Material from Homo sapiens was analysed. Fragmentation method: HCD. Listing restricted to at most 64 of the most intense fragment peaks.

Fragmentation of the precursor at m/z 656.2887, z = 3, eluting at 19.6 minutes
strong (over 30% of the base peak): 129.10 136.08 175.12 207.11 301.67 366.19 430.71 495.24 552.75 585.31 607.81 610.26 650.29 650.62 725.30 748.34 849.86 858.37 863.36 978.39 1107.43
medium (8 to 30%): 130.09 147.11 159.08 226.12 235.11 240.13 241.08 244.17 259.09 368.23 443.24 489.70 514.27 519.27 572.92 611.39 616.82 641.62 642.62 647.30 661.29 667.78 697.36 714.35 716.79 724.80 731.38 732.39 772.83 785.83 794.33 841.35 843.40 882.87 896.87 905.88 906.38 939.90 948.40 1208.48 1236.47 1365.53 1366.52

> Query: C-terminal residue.
Arginine, R.

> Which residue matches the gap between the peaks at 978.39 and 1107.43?
The interval measures 129.04 and matches glutamate (E), residue mass 129.04.

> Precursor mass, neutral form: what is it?
Evaluating 3 × (m/z − 1.00728) gives 1965.844 Da.

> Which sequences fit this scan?
AYQRNDDDEEEAARER
Posterior probability: 99%

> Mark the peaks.
495.24 → y8++
978.39 → b8
175.12 → y1
207.11 → a2
552.75 → y9++
650.62 → p-NH3+++
301.67 → y5++
366.19 → y6++
430.71 → y7++
136.08 → immonium Y
585.31 → y5-NH3
858.37 → y14-NH3++
610.26 → y10++
863.36 → b7
748.34 → b6
1107.43 → b9
725.30 → y12++ isotope
650.29 → p-H2O+++
714.35 → y6-NH3
794.33 → y13-NH3++
896.87 → b15++
724.80 → y12++
514.27 → y4-NH3
1236.47 → b10
843.40 → y7-NH3
235.11 → b2
1366.52 → b11 isotope
667.78 → y11++
1365.53 → b11
519.27 → b4
939.90 → y15-NH3++
443.24 → y3-NH3
241.08 → internal-EE-H2O
1208.48 → a10
489.70 → b8++
731.38 → y6
259.09 → internal-EE

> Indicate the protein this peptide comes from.
Caldesmon (CALD1, Q05682), residues 26 to 41.

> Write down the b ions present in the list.
b2, b4, b6, b7, b8, b9, b10, b11 and b15.

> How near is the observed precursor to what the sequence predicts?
+1.5 ppm, based on a calculated m/z of 656.2877.

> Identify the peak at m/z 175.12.
Assignment for m/z 175.12: y1, i.e. the last residue (R), charge 1+.